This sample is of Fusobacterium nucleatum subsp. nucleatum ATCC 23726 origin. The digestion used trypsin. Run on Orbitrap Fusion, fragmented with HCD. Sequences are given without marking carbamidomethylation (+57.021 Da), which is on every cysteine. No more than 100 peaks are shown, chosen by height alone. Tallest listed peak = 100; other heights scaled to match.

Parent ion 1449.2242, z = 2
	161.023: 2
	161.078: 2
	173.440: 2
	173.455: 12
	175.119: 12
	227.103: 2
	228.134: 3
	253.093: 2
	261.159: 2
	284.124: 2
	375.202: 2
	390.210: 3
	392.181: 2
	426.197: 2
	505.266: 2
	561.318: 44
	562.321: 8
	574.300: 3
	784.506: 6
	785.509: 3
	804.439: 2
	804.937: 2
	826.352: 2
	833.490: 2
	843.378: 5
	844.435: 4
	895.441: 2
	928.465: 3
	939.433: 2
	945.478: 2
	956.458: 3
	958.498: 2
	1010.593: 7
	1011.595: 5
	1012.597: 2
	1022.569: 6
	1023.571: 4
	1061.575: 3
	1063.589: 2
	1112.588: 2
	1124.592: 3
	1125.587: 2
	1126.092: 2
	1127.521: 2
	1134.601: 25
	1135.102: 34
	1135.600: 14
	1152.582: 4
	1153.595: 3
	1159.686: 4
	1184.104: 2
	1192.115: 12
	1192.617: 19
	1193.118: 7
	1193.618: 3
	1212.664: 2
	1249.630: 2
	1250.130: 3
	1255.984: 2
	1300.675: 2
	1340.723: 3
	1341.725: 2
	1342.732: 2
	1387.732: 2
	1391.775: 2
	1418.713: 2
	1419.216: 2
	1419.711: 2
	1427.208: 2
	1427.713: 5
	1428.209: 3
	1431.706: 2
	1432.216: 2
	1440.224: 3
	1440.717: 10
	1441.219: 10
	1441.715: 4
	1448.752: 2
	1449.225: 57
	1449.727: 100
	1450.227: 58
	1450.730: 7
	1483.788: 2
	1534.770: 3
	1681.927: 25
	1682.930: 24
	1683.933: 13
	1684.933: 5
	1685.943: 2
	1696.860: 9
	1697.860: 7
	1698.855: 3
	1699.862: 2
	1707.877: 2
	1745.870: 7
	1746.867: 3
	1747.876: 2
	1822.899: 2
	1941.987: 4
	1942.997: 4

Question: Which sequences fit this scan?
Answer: YVHDN(+0.98)GRLPVPNFSAGGVATPADAALMR - very strong

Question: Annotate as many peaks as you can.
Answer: 1449.727: parent++ isotope, 1450.227: parent++ 2nd isotope, 1449.225: parent++, 561.318: y5+, 1135.102: y23++ isotope, 1134.601: y23++, 1192.617: y24++ isotope, 1135.600: y23++ 2nd isotope, 1192.115: y24++, 175.119: y1+, 1440.717: parent-NH3++, 1441.219: parent-NH3++ isotope, 562.321: y5+ isotope, 1193.118: y24++ 2nd isotope, 1745.870: y18+, 1450.730: parent++ 3rd isotope, 843.378: b7+, 1152.582: b10+, 1942.997: y20+ isotope, 1941.987: y20+, 1441.715: parent-NH3++ 2nd isotope, 844.435: y8+, 928.465: y9-NH3+, 1193.618: y24++ 3rd isotope, 956.458: b8+, 1746.867: y18+ isotope, 1440.224: parent-H2O++, 228.134: internal GVA, 1124.592: a10+, 1153.595: b10+ isotope, 1534.770: y16+, 826.352: b7-NH3+, 1125.587: a10+ isotope, 1300.675: y14+, 945.478: y9+, 1747.876: y18+ 2nd isotope, 939.433: b8-NH3+, 253.093: internal HD, 1249.630: b11+, 284.124: internal PAD, 426.197: internal PADAA

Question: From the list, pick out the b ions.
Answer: b7, b8, b10 and b11.

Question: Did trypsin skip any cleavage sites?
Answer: 1, after R7.

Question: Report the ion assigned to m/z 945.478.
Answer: The signal at m/z 945.478 corresponds to y9+, namely the last 9 residues (TPADAALMR), charge 1+.